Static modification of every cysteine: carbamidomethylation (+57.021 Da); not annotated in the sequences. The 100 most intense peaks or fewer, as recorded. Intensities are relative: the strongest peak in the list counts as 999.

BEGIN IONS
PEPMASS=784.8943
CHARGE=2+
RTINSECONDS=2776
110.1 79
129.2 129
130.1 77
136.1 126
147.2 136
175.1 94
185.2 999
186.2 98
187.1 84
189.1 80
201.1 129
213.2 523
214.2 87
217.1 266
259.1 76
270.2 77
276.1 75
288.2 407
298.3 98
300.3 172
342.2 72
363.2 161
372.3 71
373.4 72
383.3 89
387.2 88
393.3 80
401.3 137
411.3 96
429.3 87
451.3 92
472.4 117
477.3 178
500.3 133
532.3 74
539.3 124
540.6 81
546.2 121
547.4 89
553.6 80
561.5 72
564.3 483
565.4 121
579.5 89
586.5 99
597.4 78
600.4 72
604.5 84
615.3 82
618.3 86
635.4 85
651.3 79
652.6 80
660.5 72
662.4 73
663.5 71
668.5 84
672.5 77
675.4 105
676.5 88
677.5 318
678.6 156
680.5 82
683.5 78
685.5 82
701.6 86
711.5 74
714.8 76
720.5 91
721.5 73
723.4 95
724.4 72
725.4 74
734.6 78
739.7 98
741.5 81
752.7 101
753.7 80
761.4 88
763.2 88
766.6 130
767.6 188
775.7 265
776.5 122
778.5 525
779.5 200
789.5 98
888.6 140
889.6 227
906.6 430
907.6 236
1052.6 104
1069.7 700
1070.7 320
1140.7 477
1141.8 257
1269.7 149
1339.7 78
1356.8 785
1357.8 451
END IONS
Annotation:
147.2 → y1 +K
276.1 → y2 +E
363.2 → y3 +S
477.3 → y4 +N
564.3 → y5 +S
677.5 → y6 +L
778.5 → y7 +T
906.6 → y8 +Q
1069.7 → y9 +Y
1140.7 → y10 +A
1269.7 → y11 +E
1356.8 → y12 +S
213.2 → b2 +LV
300.3 → b3 +S
429.3 → b4 +E
500.3 → b5 +A
663.5 → b6 +Y
129.2 → y1-H2O
660.5 → y6-NH3
888.6 → y8-H2O
1052.6 → y9-NH3
1339.7 → y12-NH3
411.3 → b4-H2O
185.2 → a2
401.3 → a4
472.4 → a5
635.4 → y11++ or a6
136.1 → immonium Y
565.4 → y5 iso1
678.6 → y6 iso1
779.5 → y7 iso1
907.6 → y8 iso1
1070.7 → y9 iso1
1141.8 → y10 iso1
1357.8 → y12 iso1
Ranked matches: {"LVSEAYQTLSNSEK": "99%"}
Mods: none
Calculated monoisotopic mass: 1567.7730 Da
Error: +0.7 ppm
Share of listed intensity explained: 58%
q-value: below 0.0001
Species: Toxoplasma gondii
Order not fixed by the main ion series: L1-V2

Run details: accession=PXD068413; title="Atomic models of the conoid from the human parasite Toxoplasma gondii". Source organism: Toxoplasma gondii. The digest was prepared with trypsin. The instrument used was Orbitrap Eclipse. Fragments were measured at unit resolution, so match them within 0.5 m/z.